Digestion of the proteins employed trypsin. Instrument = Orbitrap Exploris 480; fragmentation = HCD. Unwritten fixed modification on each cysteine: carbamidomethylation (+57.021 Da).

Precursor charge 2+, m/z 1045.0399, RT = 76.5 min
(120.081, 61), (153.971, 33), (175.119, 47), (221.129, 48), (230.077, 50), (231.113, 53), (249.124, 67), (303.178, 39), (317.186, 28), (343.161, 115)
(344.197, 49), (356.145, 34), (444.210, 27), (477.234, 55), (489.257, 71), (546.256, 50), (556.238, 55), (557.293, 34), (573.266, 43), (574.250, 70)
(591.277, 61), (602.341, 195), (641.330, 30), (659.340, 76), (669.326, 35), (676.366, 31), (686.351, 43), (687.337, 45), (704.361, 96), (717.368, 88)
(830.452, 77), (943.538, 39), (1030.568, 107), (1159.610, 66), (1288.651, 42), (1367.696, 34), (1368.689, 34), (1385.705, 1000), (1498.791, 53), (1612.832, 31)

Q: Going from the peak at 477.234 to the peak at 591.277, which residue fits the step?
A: For a gap of 114.043, the match is asparagine (N), with residue mass 114.043.

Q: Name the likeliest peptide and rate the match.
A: FTLDNLPEESIIDLWQR
Certainty: 0.90

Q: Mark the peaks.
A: 120.081 F immonium | 175.119 y1 | 221.129 a2 | 230.077 int. DN | 231.113 b2-H2O | 249.124 b2 | 303.178 y2 | 343.161 int. LDN | 344.197 b3-H2O | 356.145 int. PEE | 444.210 int. TLDN | 477.234 b4 | 489.257 y3 | 573.266 b5-H2O | 574.250 b5-NH3 | 591.277 b5 | 602.341 y4 | 676.366 a6 | 686.351 b6-H2O | 687.337 b6-NH3 | 704.361 b6 | 717.368 y5 | 830.452 y6 | 943.538 y7 | 1030.568 y8 | 1159.610 y9 | 1288.651 y10 | 1367.696 y11-H2O | 1368.689 y11-NH3 | 1385.705 y11 | 1498.791 y12 | 1612.832 y13